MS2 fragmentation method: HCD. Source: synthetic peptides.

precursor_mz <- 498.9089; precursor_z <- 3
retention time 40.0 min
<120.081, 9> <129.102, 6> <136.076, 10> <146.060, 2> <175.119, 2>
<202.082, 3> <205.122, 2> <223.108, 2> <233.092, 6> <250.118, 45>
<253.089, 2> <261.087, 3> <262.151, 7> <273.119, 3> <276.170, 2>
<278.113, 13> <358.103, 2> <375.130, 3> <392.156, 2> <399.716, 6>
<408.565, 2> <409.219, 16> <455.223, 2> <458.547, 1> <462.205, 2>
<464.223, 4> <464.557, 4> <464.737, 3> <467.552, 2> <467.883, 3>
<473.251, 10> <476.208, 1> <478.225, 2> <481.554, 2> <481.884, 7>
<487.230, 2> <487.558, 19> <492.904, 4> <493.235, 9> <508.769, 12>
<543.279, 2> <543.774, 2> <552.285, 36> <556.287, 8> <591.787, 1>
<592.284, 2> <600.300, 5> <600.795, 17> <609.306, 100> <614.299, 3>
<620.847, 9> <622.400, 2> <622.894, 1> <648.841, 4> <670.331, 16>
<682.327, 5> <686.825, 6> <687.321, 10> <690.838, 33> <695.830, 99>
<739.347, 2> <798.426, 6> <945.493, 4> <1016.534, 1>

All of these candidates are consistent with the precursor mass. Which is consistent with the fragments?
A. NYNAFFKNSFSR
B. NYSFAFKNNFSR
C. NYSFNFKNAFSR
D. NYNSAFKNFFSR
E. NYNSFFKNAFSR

D = NYNSAFKNFFSR. Matches (b and y ions) = 8 for A, 6 for B, 6 for C, 16 for D and 10 for E.

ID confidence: 99%
Peaks accounted for: 120.081 [immonium F], 136.076 [immonium Y], 175.119 [y1], 202.082 [internal NS], 250.118 [a2], 261.087 [b2-NH3], 262.151 [y2], 273.119 [internal NSA], 276.170 [internal FK], 278.113 [b2], 375.130 [b3-NH3], 392.156 [b3], 399.716 [y6 2+], 409.219 [y3], 464.737 [y7-NH3 2+], 473.251 [y7 2+], 492.904 [parent-H2O 3+], 493.235 [parent-NH3 3+], 508.769 [y8 2+], 543.279 [y9-H2O 2+], 543.774 [y9-NH3 2+], 552.285 [y9 2+], 556.287 [y4], 600.300 [y10-H2O 2+], 600.795 [y10-NH3 2+], 609.306 [y10 2+], 670.331 [y5], 682.327 [y11-NH3 2+], 690.838 [y11 2+], 798.426 [y6], 945.493 [y7], 1016.534 [y8]